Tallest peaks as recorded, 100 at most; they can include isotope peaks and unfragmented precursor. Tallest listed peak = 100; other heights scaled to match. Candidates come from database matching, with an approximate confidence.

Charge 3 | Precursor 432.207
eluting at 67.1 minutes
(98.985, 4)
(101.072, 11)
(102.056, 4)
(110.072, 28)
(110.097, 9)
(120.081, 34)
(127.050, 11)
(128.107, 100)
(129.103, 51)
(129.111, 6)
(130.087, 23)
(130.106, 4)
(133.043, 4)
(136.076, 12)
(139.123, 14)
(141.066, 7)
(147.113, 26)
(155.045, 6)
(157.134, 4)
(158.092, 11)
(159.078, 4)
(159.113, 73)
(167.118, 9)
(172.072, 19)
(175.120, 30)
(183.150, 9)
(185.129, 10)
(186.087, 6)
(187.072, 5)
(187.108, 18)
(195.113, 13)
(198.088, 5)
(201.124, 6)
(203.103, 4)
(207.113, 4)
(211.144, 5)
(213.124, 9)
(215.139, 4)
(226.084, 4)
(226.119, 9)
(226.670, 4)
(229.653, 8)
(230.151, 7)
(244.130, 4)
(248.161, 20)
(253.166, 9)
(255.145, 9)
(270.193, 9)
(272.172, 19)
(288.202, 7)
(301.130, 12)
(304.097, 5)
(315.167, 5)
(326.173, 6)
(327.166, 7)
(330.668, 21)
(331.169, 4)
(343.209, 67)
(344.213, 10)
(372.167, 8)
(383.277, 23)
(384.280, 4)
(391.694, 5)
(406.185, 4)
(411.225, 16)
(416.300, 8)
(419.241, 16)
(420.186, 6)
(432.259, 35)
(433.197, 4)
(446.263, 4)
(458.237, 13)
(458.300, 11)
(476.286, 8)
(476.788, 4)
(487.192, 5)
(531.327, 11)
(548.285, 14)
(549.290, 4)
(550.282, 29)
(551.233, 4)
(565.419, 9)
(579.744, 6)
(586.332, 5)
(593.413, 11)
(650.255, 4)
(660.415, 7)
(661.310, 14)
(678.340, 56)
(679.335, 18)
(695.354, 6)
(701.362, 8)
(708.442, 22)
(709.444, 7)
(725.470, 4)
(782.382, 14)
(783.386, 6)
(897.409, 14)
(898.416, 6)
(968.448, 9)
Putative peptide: (ac)-LGNADSFHYTK [good, 85%]
Calculated monoisotopic mass: 1293.5990 Da; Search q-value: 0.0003; Species: Mus musculus; Order not fixed by the main ion series: L1-G2
Explained peaks:
  147.113 y1
  248.161 y2
  411.225 y3
  548.285 y4
  695.354 y5
  782.382 y6
  391.694 y6(2+)
  897.409 y7
  968.448 y8
  213.124 b2
  327.166 b3
  129.103 y1-H2O
  130.087 y1-NH3
  230.151 y2-H2O
  195.113 b2-H2O
  128.107 a1
  185.129 a2
  372.167 int SFH
  487.192 int DSFH
  110.072 immonium H
  120.081 immonium F
  136.076 immonium Y
  129.111 a1 iso1
  130.106 y1-H2O iso1
  549.290 y4 iso1
  783.386 y6 iso1
  898.416 y7 iso1

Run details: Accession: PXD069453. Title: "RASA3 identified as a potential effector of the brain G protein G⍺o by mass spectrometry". Biological source: Mus musculus. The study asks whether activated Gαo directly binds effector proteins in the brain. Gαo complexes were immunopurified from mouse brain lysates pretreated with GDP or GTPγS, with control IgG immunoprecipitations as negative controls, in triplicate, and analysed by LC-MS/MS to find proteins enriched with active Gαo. Conditions of this sample: material: whole brain lysate immunoprecipitate; treatment: control IgG IP; extract: gel plug in-gel tryptic digest. Proteins were proteolysed with trypsin. Mass spectrometer Q Exactive Plus, fragmentation HCD.